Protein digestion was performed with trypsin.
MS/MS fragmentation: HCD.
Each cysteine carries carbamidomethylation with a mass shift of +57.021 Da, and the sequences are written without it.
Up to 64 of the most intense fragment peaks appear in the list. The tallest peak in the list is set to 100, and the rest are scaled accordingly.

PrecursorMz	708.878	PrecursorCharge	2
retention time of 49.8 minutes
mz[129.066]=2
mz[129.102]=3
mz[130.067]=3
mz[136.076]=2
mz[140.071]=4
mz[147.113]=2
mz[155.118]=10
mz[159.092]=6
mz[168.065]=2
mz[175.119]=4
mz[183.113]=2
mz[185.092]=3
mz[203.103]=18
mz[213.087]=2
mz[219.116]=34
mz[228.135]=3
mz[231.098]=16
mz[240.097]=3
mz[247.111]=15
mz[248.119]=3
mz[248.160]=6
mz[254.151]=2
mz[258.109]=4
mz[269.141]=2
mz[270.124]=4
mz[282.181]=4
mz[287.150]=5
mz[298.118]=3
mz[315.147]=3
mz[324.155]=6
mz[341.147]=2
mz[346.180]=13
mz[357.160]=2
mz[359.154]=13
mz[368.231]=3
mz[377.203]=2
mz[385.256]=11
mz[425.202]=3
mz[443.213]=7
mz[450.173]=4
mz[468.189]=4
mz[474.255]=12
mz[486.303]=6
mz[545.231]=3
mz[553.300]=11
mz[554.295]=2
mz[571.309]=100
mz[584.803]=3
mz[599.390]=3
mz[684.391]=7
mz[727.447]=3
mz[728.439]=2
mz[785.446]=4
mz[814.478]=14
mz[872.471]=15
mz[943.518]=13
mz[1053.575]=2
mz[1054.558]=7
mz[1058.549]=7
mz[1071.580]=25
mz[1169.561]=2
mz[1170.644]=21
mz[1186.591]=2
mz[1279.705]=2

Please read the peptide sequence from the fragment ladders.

The neutral mass is 1415.741 Da for the 2+ precursor at m/z 708.878.

The y-ion series, read from the C-terminus, with a start of 19.018 (water plus a proton):
y1 175.119: +156.101 = R
y3 385.256: +210.137 = tentatively L/I + P, order unknown
y4 486.303: +101.047 = T
y5 599.390: +113.087 = L/I
y6 727.447: +128.057 = Q
y7 814.478: +87.031 = S
y8 943.518: +129.040 = E
y9 1071.580: +128.062 = Q
y10 1170.644: +99.064 = V
From the last y ion to the whole peptide (MH+): 246.10 = tentatively M(+15.99) + V, order unknown

b series read N-terminus first; origin at a proton (1.007):
b2 247.111: +246.104 = tentatively M(+15.99) + V, order unknown
b3 346.180: +99.069 = V

Putting the steps together: <gap 246.104>VQESQLT<gap 210.137>R. This is not a full sequence. Mass does not tell L from I, so L stands for either.

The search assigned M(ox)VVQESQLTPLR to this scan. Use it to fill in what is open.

246.104 Da is M(ox)V, whose residues add up to 246.104.
210.137 Da is PL, whose residues add up to 210.137.
Whole peptide: calculated 1415.744 Da, measured 1415.741.

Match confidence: 99%
Fragment assignments: 175.119 [y1] | 183.113 [b2-CH4SO] | 219.116 [a2] | 247.111 [b2] | 282.181 [b3-CH4SO] | 346.180 [b3] | 368.231 [y3-NH3] | 385.256 [y3] | 486.303 [y4] | 599.390 [y5] | 727.447 [y6] | 814.478 [y7] | 943.518 [y8] | 1053.575 [y9-H2O] | 1054.558 [y9-NH3] | 1071.580 [y9] | 1170.644 [y10]
Probably mixed in: TEQWSTLPPETK (2+), giving 147.113 [y1] | 231.098 [b2] | 248.160 [y2] | 359.154 [b3] | 377.203 [y3] | 474.255 [y4] | 571.309 [y5] | 684.391 [y6] | 785.446 [y7] | 872.471 [y8] | 1058.549 [y9]